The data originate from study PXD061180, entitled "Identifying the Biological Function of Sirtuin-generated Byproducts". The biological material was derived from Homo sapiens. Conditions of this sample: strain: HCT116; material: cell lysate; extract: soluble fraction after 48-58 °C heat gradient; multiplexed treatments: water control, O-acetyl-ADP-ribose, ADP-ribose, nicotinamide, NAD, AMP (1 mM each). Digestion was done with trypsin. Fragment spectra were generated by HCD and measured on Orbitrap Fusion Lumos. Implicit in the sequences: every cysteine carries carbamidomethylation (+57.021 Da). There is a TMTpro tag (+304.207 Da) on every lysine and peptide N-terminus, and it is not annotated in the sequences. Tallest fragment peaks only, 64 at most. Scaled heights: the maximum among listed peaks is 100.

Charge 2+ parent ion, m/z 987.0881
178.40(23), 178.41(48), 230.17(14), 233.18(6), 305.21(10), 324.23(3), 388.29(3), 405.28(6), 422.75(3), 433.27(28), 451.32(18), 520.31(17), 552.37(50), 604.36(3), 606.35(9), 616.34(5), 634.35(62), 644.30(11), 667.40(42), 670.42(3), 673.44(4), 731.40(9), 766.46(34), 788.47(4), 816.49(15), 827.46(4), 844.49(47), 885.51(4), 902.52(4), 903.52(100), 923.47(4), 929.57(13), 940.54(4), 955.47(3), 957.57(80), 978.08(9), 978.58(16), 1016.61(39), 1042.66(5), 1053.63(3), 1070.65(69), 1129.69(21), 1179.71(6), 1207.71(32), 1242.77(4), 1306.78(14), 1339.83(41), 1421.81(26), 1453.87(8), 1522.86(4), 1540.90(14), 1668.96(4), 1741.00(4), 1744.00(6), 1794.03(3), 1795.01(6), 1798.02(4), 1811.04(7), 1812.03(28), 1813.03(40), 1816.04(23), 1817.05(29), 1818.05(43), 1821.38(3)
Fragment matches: 451.32 is y1, 552.37 is y2, 667.40 is y3, 766.46 is y4, 903.52 is y5, 1016.61 is y6, 1129.69 is y7, 1242.77 is y8, 1339.83 is y9, 670.42 is y9++, 1453.87 is y10, 1540.90 is y11, 433.27 is b1, 520.31 is b2, 634.35 is b3, 731.40 is b4, 844.49 is b5, 957.57 is b6, 1070.65 is b7, 1207.71 is b8, 604.36 is b8++, 1306.78 is b9, 1421.81 is b10, 1522.86 is b11, 885.51 is y5-H2O, 616.34 is b3-H2O, 827.46 is b5-NH3, 940.54 is b6-NH3, 1053.63 is b7-NH3, 405.28 is a1, 606.35 is a3, 816.49 is a5, 929.57 is a6, 1042.66 is a7, 1179.71 is a8, 978.08 is precursor-H2O++, 978.58 is precursor-NH3++, 324.23 is internal PLL, 673.44 is internal PLLIHV, 305.21 is intact tag
Interpretation: QSNPLLIHVDTK
Confidence: 99%
PTMs: only the fixed ones; Share of listed intensity explained: 73%; Bond coverage: 11 of 11; From protein: Prolyl endopeptidase (PREP, P48147); Position in protein: 666-677; Measured neutral mass: 1972.162 Da; Order not shown by the fragments: none